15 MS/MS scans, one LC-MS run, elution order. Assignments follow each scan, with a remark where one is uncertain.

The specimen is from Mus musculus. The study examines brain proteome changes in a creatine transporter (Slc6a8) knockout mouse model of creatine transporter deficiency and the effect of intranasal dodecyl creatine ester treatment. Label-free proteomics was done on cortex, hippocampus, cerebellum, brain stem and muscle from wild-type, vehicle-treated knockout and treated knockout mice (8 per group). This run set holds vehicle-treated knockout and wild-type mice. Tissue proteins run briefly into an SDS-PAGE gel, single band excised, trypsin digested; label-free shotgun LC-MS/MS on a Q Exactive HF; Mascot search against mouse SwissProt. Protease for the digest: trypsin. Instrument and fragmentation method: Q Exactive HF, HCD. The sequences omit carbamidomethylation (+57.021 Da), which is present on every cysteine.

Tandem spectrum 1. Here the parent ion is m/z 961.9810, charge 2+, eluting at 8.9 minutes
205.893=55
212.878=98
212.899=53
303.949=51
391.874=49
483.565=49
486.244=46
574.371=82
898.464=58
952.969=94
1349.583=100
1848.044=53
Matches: no confident match

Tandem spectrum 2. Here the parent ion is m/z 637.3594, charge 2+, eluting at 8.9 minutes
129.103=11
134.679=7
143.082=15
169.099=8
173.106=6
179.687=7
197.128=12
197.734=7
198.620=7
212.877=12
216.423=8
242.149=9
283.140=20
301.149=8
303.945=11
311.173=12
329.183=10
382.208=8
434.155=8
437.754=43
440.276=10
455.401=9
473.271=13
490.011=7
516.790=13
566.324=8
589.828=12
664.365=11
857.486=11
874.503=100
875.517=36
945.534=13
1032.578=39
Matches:
* AAVSAPLSHHRK - 99%
Mods: none
Fragment ions: y_1-H2O at 129.103; b_2 at 143.082; internal AP at 169.099; b_3 at 242.149; b_4-H2O at 311.173; b_4 at 329.183; b_5-H2O at 382.208; y_7(2+) at 437.754; y_3 at 440.276; y_8(2+) at 473.271; y_9(2+) at 516.790; y_10(2+) at 566.324; y_5 at 664.365; y_7-NH3 at 857.486; y_7 at 874.503; y_8 at 945.534; y_9 at 1032.578

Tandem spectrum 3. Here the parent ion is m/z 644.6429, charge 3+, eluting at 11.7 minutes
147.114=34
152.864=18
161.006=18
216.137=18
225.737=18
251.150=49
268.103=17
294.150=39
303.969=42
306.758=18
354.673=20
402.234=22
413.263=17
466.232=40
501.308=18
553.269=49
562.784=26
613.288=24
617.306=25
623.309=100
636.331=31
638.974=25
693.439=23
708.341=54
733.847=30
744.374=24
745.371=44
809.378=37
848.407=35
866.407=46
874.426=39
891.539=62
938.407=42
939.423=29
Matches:
* LHERGDASKEDIDTAM[Oxidation]K - 99%
Mods: oxidation on M16
Fragment ions: y_1 at 147.114; b_2 at 251.150; y_2 at 294.150; b_6(2+) at 354.673; y_4-CH4SO at 402.234; y_4 at 466.232; b_10-H2O(2+) at 553.269; precursor-CH4SO(3+) at 623.309; precursor-NH3(3+) at 638.974; b_6 at 708.341; b_13(2+) at 733.847; y_7-CH4SO at 745.371; y_7 at 809.378; b_8-H2O at 848.407; b_8 at 866.407; y_8 at 938.407

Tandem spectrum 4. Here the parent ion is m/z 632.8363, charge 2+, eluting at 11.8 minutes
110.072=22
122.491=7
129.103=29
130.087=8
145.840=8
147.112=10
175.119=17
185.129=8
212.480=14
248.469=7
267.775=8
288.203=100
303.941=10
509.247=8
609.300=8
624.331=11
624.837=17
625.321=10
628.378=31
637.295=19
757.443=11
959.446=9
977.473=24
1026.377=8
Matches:
* IAEGEHPKDIR - 75%
Fragment ions: immonium H at 110.072; y_1 at 175.119; b_2 at 185.129; y_2 at 288.203; a_6 at 609.300; y_5 at 628.378; b_6 at 637.295; b_9 at 977.473

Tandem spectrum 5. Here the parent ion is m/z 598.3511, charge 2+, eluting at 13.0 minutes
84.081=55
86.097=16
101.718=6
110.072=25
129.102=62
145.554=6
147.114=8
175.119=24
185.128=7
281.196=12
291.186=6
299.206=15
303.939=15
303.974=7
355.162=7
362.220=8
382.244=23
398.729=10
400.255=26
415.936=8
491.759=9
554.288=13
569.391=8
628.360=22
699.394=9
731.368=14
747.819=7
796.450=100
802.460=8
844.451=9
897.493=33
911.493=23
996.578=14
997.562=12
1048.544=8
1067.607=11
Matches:
* KAVTPAPPMKR - 99%
Mods: none
Fragment ions: immonium K-NH3 at 84.081; y_1 at 175.119; b_3-H2O at 281.196; b_3 at 299.206; b_4-H2O at 382.244; y_7(2+) at 398.729; b_4 at 400.255; y_5 at 628.360; y_6 at 699.394; y_7 at 796.450; y_8 at 897.493; y_9 at 996.578; y_10 at 1067.607

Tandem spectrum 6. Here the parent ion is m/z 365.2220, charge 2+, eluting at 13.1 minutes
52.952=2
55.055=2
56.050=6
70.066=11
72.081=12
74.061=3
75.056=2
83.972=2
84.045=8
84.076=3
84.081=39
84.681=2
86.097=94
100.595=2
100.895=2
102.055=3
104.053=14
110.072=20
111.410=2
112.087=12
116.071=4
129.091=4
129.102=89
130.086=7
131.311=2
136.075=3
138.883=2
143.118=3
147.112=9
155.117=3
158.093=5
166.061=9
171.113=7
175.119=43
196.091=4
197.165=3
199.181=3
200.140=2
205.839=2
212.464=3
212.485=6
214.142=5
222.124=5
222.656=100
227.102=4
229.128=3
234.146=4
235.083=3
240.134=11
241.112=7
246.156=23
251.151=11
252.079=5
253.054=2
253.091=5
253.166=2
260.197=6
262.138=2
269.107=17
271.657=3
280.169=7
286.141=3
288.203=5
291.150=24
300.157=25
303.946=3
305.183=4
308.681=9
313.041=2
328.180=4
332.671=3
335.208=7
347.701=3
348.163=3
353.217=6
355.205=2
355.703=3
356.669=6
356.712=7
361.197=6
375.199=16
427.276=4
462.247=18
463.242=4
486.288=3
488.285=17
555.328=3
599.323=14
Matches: no confident match

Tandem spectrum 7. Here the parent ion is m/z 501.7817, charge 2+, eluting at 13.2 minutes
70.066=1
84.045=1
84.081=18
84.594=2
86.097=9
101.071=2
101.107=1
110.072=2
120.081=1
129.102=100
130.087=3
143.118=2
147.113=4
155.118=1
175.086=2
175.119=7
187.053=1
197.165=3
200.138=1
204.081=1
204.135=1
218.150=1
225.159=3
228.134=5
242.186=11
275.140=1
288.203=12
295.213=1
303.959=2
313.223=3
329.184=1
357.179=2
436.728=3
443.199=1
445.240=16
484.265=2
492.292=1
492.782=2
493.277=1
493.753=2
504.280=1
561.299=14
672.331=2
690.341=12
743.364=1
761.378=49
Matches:
* LKAEGSEIR - 99%
Mods: none
Fragment ions: immonium E-H2O at 84.045; immonium K-NH3 at 84.081; immonium L/I at 86.097; immonium K at 101.107; y_1 at 175.119; internal KA at 200.138; b_2-NH3 at 225.159; b_2 at 242.186; y_2 at 288.203; b_3-H2O at 295.213; b_3 at 313.223; internal KAE at 329.184; y_8-NH3(2+) at 436.728; y_8(2+) at 445.240; precursor-H2O(2+) at 492.782; y_4 at 504.280; y_5 at 561.299; y_6-H2O at 672.331; y_6 at 690.341; y_7-H2O at 743.364; y_7 at 761.378

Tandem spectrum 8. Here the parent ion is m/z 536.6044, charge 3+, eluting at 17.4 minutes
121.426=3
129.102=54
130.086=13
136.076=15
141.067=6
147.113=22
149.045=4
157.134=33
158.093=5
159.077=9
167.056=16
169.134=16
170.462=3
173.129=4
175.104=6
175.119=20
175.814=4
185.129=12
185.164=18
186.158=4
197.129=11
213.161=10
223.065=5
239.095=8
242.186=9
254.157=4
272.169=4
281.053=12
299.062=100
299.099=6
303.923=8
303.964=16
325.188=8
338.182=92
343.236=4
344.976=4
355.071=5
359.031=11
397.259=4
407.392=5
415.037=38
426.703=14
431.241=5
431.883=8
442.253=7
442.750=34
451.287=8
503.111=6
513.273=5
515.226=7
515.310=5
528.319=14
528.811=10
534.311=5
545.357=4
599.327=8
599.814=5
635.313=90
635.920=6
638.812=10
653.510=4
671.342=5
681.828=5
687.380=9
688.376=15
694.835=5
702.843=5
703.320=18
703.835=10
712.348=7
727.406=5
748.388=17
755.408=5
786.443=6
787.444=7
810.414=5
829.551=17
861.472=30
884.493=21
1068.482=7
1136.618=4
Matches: none found

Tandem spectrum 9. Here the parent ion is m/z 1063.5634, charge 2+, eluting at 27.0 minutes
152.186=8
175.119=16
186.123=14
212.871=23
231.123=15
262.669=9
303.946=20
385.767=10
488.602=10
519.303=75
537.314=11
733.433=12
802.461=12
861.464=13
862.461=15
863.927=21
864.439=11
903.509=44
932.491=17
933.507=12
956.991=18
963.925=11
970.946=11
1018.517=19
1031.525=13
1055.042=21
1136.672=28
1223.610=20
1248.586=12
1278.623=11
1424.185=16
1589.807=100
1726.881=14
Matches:
* TLGKHPVSCKDTPGFIVNR - 90%
Mods: only the fixed ones
Fragment ions: y_1 at 175.119; internal GK at 186.123; b_5-H2O at 519.303; b_5 at 537.314; b_7 at 733.433; y_7 at 802.461; y_15(2+) at 863.927; y_8 at 903.509; y_9 at 1018.517; precursor-NH3(2+) at 1055.042; b_11 at 1223.610; y_14 at 1589.807; y_15 at 1726.881

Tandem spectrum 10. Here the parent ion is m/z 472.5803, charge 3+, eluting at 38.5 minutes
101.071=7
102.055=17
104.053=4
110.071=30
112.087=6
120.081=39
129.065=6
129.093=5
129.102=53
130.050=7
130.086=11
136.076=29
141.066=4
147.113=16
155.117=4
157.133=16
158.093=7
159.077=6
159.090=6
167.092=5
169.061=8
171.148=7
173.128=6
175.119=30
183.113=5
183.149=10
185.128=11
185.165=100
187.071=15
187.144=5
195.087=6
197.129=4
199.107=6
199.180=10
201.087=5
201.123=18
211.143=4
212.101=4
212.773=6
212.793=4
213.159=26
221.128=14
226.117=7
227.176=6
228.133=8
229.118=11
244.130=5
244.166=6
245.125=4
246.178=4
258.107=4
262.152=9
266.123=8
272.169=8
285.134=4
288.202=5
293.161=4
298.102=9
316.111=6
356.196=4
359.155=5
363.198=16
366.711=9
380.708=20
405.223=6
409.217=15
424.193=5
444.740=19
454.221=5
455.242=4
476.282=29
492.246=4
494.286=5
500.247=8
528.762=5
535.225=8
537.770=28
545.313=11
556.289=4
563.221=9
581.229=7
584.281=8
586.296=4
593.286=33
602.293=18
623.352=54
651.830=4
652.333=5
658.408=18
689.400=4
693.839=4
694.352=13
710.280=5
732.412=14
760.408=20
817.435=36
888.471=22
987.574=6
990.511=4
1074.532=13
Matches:
* LVEGEAGHFLTSR - 99%
Mods: none
Fragment ions: internal AG-CO at 101.071; immonium E at 102.055; immonium H at 110.071; immonium R-NH3 at 112.087; immonium F at 120.081; internal AG at 129.065; y_1-NH3 at 158.093; internal EG-CO at 159.077; internal GH-CO at 167.092; internal EG-H2O at 169.061; y_1 at 175.119; a_2 at 185.165; internal EG at 187.071; internal GH at 195.087; internal EA at 201.087; internal VE-CO at 201.123; b_2 at 213.159; internal VE at 229.118; y_2-NH3 at 245.125; internal GEA at 258.107; y_2 at 262.152; internal AGH at 266.123; internal HF at 285.134; internal EGE-H2O at 298.102; internal EGE at 316.111; y_3 at 363.198; y_6(2+) at 380.708; y_7(2+) at 409.217; y_8(2+) at 444.740; internal GHFL at 455.242; y_4 at 476.282; y_9-H2O(2+) at 500.247; y_10-H2O(2+) at 528.762; y_10(2+) at 537.770; y_11-H2O(2+) at 593.286; y_11(2+) at 602.293; y_5 at 623.352; y_12(2+) at 651.830; y_12(2+) isotope at 652.333; y_6 at 760.408; y_7 at 817.435; y_8 at 888.471; y_10 at 1074.532

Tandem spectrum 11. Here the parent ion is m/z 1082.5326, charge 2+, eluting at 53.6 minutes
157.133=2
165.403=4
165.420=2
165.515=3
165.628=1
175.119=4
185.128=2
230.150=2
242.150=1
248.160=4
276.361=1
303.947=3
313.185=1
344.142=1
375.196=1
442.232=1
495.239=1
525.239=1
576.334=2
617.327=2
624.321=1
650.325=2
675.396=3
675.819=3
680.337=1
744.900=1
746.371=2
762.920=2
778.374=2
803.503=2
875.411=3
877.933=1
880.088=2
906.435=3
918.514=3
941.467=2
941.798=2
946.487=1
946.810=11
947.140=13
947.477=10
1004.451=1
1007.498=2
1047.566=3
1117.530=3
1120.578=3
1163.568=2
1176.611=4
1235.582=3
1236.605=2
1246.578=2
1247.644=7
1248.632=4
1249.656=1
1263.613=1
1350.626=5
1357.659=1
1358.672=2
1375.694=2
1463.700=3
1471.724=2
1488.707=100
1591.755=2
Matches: no reliable match

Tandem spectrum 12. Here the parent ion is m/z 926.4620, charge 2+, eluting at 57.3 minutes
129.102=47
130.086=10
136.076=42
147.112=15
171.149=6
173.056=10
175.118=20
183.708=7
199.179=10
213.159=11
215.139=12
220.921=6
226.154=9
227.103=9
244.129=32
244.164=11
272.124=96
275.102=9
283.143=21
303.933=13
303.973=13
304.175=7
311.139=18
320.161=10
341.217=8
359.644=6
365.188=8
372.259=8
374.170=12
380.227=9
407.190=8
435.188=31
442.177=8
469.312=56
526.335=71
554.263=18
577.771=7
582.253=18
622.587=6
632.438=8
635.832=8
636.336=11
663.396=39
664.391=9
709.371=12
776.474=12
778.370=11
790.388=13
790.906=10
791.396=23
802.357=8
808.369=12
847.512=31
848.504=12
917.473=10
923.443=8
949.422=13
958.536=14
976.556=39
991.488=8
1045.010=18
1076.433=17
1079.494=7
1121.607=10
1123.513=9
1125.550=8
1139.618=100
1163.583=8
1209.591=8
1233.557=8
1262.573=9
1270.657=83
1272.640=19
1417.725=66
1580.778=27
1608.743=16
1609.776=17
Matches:
* DGVYFMYEALHGPPKK - 98%
Mods: none
Fragment ions: y_1-H2O at 129.102; y_1-NH3 at 130.086; immonium Y at 136.076; y_1 at 147.112; b_2 at 173.056; internal PK at 226.154; a_3 at 244.129; b_3 at 272.124; internal YF-CO at 283.143; internal YF at 311.139; internal GVY at 320.161; y_3 at 372.259; internal GPPK at 380.227; a_4 at 407.190; b_4 at 435.188; internal YFM at 442.177; y_4 at 469.312; y_5 at 526.335; a_5 at 554.263; b_5 at 582.253; y_11(2+) at 635.832; y_11(2+) isotope at 636.336; y_6 at 663.396; y_12(2+) at 709.371; y_7 at 776.474; y_13(2+) at 790.906; y_8 at 847.512; y_9-H2O at 958.536; y_9 at 976.556; b_9 at 1076.433; y_10-H2O at 1121.607; y_10 at 1139.618; y_11 at 1270.657; y_12 at 1417.725; y_13 at 1580.778

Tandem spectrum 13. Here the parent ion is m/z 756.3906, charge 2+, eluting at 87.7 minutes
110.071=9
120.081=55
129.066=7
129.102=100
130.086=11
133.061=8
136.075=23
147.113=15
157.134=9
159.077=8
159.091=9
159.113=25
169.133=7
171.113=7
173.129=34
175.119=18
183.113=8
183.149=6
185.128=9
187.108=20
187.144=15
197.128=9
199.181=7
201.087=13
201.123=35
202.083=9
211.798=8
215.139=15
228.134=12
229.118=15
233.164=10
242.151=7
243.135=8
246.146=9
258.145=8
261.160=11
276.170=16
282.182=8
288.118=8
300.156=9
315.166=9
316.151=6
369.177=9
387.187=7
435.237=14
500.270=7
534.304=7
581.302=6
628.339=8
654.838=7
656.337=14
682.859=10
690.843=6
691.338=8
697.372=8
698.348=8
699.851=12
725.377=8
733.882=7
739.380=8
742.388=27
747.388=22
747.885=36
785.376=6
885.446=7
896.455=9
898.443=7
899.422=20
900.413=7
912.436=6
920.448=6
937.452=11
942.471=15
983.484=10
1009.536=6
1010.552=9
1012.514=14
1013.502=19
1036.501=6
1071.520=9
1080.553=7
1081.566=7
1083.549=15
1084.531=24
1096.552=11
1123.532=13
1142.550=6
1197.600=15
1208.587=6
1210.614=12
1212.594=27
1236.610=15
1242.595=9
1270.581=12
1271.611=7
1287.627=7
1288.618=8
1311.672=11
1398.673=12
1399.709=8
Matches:
* LSVMFEDRVLM[Oxidation]R - 60%
Fragment ions: immonium F at 120.081; a_2 at 173.129; y_1 at 175.119; b_2-H2O at 183.113; b_2 at 201.123; b_3-H2O at 282.182; y_3 at 435.237; y_4 at 534.304; y_10(2+) at 656.337; y_11-H2O(2+) at 690.843; y_11-NH3(2+) at 691.338; y_11(2+) at 699.851; precursor-H2O(2+) at 747.388; precursor-NH3(2+) at 747.885; y_8 at 1081.566; y_9 at 1212.594; y_10 at 1311.672; y_11 at 1398.673

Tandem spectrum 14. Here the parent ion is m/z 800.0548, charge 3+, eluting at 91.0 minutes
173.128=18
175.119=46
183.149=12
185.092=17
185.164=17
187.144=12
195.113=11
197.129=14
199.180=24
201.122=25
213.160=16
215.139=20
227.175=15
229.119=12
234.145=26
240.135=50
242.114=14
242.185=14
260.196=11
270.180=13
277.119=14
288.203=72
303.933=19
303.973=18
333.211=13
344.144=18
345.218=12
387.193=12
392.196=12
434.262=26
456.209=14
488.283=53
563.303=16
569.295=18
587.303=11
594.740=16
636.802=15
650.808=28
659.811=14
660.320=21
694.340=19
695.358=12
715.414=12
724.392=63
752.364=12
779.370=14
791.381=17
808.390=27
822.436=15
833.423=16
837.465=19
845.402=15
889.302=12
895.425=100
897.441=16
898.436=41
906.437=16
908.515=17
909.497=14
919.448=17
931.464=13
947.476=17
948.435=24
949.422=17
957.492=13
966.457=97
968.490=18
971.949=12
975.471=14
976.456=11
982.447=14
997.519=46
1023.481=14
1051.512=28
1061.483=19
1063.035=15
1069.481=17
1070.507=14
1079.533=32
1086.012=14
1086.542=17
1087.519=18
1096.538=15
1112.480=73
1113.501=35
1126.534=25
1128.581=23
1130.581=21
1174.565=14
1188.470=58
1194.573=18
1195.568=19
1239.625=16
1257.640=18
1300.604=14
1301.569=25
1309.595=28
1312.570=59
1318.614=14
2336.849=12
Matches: unidentified

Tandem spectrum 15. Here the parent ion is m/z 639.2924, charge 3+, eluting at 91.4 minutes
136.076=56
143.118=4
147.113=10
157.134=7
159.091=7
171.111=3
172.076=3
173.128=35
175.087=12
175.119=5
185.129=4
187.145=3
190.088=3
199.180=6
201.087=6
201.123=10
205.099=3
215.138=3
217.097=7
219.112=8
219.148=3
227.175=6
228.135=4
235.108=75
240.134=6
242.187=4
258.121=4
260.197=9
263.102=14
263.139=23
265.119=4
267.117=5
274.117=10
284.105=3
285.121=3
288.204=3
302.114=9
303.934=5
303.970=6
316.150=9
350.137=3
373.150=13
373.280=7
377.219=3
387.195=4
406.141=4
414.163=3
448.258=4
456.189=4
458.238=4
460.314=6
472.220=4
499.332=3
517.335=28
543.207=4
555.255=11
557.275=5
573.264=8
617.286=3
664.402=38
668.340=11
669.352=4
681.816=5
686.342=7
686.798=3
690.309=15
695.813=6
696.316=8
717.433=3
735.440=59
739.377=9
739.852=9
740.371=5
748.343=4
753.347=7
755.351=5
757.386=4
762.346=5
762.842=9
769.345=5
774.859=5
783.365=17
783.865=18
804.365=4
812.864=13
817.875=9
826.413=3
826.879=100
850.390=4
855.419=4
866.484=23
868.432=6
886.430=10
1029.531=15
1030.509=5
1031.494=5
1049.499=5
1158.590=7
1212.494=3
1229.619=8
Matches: unidentified
Part of the spectrum fits: TVDWALAEYMAFGSLLK, 3+, precursor 638.99. Ions: y_1 at 147.113; b_2 at 201.123; y_2 at 260.197; b_3 at 316.150; y_3 at 373.280; y_4 at 460.314; y_5 at 517.335; b_5 at 573.264; y_6 at 664.402; y_7 at 735.440; b_7 at 757.386; y_8 at 866.484; b_8 at 886.430; b_9 at 1049.499; y_10 at 1158.590; y_11 at 1229.619